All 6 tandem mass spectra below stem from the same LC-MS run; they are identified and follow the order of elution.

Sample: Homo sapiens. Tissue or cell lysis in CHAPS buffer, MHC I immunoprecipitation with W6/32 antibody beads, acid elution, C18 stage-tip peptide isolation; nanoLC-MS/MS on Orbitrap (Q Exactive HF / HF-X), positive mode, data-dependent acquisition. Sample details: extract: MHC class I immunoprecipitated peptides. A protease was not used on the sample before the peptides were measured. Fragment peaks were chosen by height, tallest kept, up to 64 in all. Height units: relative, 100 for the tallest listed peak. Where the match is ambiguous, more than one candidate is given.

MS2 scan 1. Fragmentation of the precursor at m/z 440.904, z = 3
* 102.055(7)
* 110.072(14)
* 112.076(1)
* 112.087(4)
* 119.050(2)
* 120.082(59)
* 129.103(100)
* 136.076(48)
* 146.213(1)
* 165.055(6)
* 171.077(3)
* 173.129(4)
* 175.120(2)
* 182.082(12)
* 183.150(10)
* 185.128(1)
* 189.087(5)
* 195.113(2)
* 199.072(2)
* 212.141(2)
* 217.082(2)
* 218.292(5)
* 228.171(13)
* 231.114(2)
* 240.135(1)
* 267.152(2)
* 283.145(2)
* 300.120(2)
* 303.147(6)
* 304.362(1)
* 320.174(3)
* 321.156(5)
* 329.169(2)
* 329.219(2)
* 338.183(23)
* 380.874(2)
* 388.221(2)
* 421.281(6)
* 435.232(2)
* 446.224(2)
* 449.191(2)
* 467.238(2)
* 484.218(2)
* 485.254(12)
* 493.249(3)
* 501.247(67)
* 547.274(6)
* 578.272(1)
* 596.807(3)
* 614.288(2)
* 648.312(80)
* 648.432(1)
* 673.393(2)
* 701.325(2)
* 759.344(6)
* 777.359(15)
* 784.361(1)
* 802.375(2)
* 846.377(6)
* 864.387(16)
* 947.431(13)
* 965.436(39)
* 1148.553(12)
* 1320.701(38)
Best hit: KVKTSEFYRY
Confidence in the match: 0.99
Intensity explained: 69%; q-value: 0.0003; From protein: Kelch-like protein 15 (KLHL15, Q96M94)
Labelled peaks: 182.08 is y1 +Y, 338.18 is y2 +R, 501.25 is y3 +Y, 648.31 is y4 +F, 777.36 is y5 +E, 864.39 is y6 +S, 965.44 is y7 +T, 547.27 is y8^2 +K, 596.81 is y9^2 +V, 228.17 is b2 +KV, 673.39 is b6, 320.17 is y2-18, 321.16 is y2-17, 484.22 is y3-17, 759.34 is y5-18, 846.38 is y6-18, 947.43 is y7-18, 435.23 is precursor-17^3, 1320.70 is precursor, 171.08 is TS-18 internal, 189.09 is TS internal, 199.07 is SE-18 internal, 217.08 is SE internal, 329.22 is VKT internal, 446.22 is KTSE internal, 467.24 is FYR internal, 102.06 is imm E, 112.09 is imm R-17, 120.08 is imm F, 136.08 is imm Y

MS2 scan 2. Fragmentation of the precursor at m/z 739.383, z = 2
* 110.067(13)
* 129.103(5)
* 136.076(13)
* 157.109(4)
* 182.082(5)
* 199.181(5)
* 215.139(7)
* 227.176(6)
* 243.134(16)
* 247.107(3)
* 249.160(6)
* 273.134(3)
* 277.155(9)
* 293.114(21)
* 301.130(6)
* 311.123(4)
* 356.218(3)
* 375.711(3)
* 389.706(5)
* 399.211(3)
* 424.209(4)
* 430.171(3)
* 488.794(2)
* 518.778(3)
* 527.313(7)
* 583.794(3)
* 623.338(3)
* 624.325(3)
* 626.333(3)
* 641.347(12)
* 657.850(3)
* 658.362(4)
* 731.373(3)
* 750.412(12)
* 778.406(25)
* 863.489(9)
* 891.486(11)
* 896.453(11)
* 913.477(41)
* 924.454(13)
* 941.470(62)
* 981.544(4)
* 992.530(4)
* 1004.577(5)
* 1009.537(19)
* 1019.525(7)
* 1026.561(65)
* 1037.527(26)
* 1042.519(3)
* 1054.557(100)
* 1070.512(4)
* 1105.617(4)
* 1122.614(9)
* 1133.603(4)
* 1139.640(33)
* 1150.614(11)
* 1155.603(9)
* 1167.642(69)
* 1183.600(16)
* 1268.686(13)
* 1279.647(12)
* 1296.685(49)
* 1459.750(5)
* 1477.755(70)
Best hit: RQNKNHYLLEY
Confidence in the match: 0.99
Intensity explained: 81%; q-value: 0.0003; From protein: SH3 domain-binding protein 4 (SH3BP4, Q9P0V3)
Labelled peaks: 182.08 is y1 +Y, 311.12 is y2 +E, 424.21 is y3 +L, 399.21 is b3 +RQN, 527.31 is b4 +K, 641.35 is b5 +N, 778.41 is b6 +H, 389.71 is b6^2, 941.47 is b7 +Y, 1054.56 is b8 +L, 1167.64 is b9 +L, 1296.69 is b10 +E, 293.11 is y2-18, 623.34 is b5-18, 624.33 is b5-17, 924.45 is b7-17, 1037.53 is b8-17, 518.78 is b8-18^2, 1150.61 is b9-17, 1279.65 is b10-17, 750.41 is a6, 913.48 is a7, 1026.56 is a8, 1139.64 is a9, 1268.69 is a10, 1477.76 is precursor, 199.18 is LL-28 internal, 215.14 is LE-28 internal, 227.18 is LL internal, 243.13 is LE internal, 249.16 is YL-28 internal, 273.13 is HY-28 internal, 277.16 is YL internal, 301.13 is HY internal, 356.22 is LLE internal, 136.08 is imm Y

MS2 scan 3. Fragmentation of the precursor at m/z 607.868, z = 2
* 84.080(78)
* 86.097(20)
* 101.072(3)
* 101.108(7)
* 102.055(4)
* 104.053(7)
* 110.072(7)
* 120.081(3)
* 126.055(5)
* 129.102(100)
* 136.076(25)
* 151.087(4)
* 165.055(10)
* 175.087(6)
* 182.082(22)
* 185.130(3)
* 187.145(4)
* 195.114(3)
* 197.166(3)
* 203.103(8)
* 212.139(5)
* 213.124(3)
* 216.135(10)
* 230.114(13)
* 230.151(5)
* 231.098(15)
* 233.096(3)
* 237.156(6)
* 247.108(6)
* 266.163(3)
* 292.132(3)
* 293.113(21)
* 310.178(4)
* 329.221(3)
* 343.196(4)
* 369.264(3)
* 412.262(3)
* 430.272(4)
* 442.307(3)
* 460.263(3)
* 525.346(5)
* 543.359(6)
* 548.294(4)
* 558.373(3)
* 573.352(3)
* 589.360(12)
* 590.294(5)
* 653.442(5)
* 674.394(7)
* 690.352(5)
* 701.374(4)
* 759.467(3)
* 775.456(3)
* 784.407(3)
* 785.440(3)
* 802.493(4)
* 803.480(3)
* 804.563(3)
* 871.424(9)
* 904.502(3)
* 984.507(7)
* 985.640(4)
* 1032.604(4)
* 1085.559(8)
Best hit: TQLLKLAHKY
Confidence in the match: 0.85
Could also be: other (0.15)
Intensity explained: 33%; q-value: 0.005; From protein: Large ribosomal subunit protein eL8 (RPL7A, P62424)
Labelled peaks: 182.08 is y1 +Y, 310.18 is y2 +K, 230.11 is b2 +TQ, 343.20 is b3 +L, 84.08 is imm K-17, 86.10 is imm L/I, 101.07 is imm Q, 101.11 is imm K, 110.07 is imm H, 136.08 is imm Y

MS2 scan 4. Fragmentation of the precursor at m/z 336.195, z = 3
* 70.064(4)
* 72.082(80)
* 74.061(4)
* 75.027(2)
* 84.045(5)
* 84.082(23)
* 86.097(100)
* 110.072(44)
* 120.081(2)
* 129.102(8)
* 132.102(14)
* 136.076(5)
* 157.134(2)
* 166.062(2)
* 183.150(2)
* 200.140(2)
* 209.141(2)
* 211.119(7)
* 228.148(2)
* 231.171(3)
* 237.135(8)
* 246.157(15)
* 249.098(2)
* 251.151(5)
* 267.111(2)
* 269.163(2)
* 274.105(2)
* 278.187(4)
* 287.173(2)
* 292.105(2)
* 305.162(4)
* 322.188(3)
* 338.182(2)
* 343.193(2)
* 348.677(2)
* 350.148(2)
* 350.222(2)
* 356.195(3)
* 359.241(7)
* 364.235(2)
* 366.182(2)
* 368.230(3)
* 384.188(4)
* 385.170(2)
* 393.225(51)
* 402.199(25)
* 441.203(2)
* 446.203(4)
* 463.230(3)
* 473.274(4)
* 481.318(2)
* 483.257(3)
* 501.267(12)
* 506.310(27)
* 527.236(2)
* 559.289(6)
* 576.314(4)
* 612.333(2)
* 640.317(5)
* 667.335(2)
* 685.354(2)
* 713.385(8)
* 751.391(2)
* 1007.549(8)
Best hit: KASDVLARF
Confidence in the match: 0.99
Intensity explained: 61%; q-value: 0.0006; From protein: Rho GTPase-activating protein 18 (ARHGAP18, Q8N392)
Labelled peaks: 322.19 is y2 +RF, 393.23 is y3 +A, 506.31 is y4 +L, 200.14 is b2 +KA, 287.17 is b3 +S, 402.20 is b4 +D, 501.27 is b5 +V, 305.16 is y2-17, 269.16 is b3-18, 384.19 is b4-18, 385.17 is b4-17, 483.26 is b5-18, 473.27 is a5, 228.15 is AR internal, 274.11 is ASD internal, 72.08 is imm V, 84.08 is imm K-17, 86.10 is imm L/I, 120.08 is imm F

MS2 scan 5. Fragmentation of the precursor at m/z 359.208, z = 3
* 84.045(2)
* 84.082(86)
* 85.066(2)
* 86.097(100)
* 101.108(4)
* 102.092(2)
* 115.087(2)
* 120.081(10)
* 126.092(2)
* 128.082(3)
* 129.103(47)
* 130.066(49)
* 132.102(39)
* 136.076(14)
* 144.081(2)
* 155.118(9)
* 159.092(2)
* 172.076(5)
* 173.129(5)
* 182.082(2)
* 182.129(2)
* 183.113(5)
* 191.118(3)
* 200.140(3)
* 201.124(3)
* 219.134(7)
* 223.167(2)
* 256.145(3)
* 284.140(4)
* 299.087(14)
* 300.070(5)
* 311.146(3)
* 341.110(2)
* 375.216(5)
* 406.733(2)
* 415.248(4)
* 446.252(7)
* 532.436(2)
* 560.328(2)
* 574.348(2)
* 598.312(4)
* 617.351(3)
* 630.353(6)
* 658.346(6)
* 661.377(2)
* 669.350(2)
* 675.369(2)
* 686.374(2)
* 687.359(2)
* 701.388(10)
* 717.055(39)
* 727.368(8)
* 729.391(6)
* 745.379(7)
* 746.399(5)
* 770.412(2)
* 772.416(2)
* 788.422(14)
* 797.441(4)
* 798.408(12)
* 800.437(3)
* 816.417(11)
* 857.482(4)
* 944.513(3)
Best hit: KAFARPWSL
Confidence in the match: 0.99
Intensity explained: 45%; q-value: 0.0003; From protein: Zinc finger protein 579 (ZNF579, Q8NAF0)
Labelled peaks: 132.10 is y1 +L, 219.13 is y2 +S, 200.14 is b2 +KA, 574.35 is b5 +FAR, 857.48 is b7 +PW, 944.51 is b8 +S, 201.12 is y2-18, 182.13 is b2-18, 183.11 is b2-17, 101.11 is a1, 375.22 is FAR internal, 446.25 is AFAR internal, 84.08 is imm K-17, 86.10 is imm L/I, 120.08 is imm F, 159.09 is imm W

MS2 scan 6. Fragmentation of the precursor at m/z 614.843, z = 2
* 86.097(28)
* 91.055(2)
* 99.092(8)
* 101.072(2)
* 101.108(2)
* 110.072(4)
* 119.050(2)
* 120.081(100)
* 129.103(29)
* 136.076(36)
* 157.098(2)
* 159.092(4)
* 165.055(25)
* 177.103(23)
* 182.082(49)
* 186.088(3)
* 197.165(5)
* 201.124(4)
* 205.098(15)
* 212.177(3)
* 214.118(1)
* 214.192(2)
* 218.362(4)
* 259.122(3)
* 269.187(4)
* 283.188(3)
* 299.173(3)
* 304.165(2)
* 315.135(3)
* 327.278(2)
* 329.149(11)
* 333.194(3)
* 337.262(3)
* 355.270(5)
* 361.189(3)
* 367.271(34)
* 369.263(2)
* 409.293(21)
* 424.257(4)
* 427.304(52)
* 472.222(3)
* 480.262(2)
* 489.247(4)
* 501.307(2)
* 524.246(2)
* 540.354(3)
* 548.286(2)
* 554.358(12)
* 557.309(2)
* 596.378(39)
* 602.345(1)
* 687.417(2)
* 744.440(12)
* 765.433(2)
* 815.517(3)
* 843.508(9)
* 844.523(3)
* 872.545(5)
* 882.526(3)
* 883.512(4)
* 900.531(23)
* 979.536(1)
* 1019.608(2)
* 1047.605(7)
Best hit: KIIGQFGVGFY
Confidence in the match: 0.99
Intensity explained: 59%; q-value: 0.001; From protein: Heat shock protein 75 kDa, mitochondrial (TRAP1, Q12931)
Labelled peaks: 182.08 is y1 +Y, 329.15 is y2 +F, 355.27 is b3 +KII, 540.35 is b5 +GQ, 687.42 is b6 +F, 744.44 is b7 +G, 843.51 is b8 +V, 900.53 is b9 +G, 1047.61 is b10 +F, 337.26 is b3-18, 882.53 is b9-18, 883.51 is b9-17, 101.11 is a1, 214.19 is a2, 327.28 is a3, 815.52 is a8, 1019.61 is a10, 129.10 is GV-28 internal, 157.10 is GV internal, 177.10 is FG-28 internal, 186.09 is GQ internal, 205.10 is FG internal, 214.12 is GVG internal, 299.17 is IGQ internal, 304.17 is FGV internal, 361.19 is FGVG internal, 86.10 is imm L/I, 101.07 is imm Q, 120.08 is imm F, 136.08 is imm Y